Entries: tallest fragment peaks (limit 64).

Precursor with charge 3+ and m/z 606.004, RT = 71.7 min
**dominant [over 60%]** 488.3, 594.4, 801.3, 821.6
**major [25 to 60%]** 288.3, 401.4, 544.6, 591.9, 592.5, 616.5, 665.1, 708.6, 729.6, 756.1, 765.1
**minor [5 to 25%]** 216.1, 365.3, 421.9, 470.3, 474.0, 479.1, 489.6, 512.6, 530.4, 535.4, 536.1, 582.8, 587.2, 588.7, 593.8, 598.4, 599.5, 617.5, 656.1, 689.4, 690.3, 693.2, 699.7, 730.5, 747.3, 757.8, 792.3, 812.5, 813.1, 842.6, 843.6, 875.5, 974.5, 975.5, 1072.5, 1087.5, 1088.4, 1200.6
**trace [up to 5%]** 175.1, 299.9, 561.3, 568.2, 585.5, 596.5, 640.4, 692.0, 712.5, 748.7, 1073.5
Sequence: NTSEEKWVLLQSLIR (99%)
Explained intensity: 73%; Protein's organism: Magallana gigas; Precursor neutral mass: 1814.990 Da; Stretches of unproven order: N1-T2
Identified fragments: {"175.1": "y1", "288.3": "y2", "401.4": "y3", "488.3": "y4", "616.5": "y5", "729.6": "y6", "365.3": "y6^2+", "842.6": "y7", "421.9": "y7^2+", "693.2": "y11^2+", "757.8": "y12^2+", "801.3": "y13^2+", "216.1": "b2", "561.3": "b5", "689.4": "b6", "875.5": "b7", "974.5": "b8", "1087.5": "b9", "544.6": "b9^2+", "1200.6": "b10", "665.1": "b11^2+", "708.6": "b12^2+", "765.1": "b13^2+", "821.6": "b14^2+", "470.3": "y4-H2O", "598.4": "y5-H2O", "712.5": "y6-NH3", "535.4": "b9-H2O^2+", "591.9": "b10-H2O^2+", "656.1": "b11-H2O^2+", "699.7": "b12-H2O^2+", "756.1": "b13-H2O^2+", "812.5": "b14-H2O^2+", "617.5": "y5 isotope", "730.5": "y6 isotope", "843.6": "y7 isotope", "975.5": "b8 isotope", "1088.4": "b9 isotope"}

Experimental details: Sample species: Magallana gigas. Recorded for this sample: material: gill mitochondria. Proteins were proteolysed with trypsin. Fragmentation by CID. Fragment masses are of low resolution, good to about 0.5 m/z.